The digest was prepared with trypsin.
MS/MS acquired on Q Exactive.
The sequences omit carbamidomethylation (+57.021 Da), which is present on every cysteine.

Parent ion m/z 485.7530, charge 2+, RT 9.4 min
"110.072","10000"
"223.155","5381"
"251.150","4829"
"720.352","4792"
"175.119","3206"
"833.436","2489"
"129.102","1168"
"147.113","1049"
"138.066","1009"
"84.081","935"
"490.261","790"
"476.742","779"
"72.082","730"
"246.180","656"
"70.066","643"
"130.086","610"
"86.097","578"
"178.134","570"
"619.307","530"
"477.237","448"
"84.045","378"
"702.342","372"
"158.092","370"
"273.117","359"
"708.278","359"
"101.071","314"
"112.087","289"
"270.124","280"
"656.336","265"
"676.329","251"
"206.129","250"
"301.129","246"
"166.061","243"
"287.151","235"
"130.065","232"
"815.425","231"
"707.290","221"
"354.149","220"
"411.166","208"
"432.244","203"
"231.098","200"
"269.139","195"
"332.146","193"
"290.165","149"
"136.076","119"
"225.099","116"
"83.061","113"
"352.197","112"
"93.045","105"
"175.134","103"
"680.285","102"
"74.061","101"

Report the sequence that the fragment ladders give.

The 2+ precursor at m/z 485.7530 corresponds to a neutral mass of 969.491 Da.

Stepping through the y ions from the C-terminus, beginning from water plus a proton (19.018):
y1 175.119: +156.101 = R
y? 490.261: +315.142 = a gap that this step does not resolve
y? 619.307: +129.046 = E
y? 720.352: +101.045 = T
y? 833.436: +113.084 = L/I
Taking the last y ion from MH+ leaves 137.06 = H

b series from the N-terminal end, starting value H+ (1.007):
b2 251.150: +250.143 = a gap that could be H + L/I
b3 352.197: +101.047 = T

That gives HLTE<315.142>R; these steps do not settle the rest. I and L are not distinguished.

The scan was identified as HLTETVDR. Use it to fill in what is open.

TVD accounts for the 315.142 gap (calc. 315.143).
Calculated mass 969.488 Da; observed 969.491 Da.

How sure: 99%
Peak labels:
| m/z | ion |
|---|---|
| 72.082 | V immonium |
| 74.061 | T immonium |
| 84.045 | E-H2O immonium |
| 86.097 | L/I immonium |
| 110.072 | H immonium |
| 112.087 | R-NH3 immonium |
| 158.092 | y1-NH3 |
| 175.119 | y1 |
| 223.155 | a2 |
| 231.098 | int(TE) |
| 251.150 | b2 |
| 273.117 | y2-NH3 |
| 332.146 | int(TET) |
| 352.197 | b3 |
| 476.742 | parent-H2O++ |
| 477.237 | parent-NH3++ |
| 490.261 | y4 |
| 619.307 | y5 |
| 702.342 | y6-H2O |
| 720.352 | y6 |
| 815.425 | y7-H2O |
| 833.436 | y7 |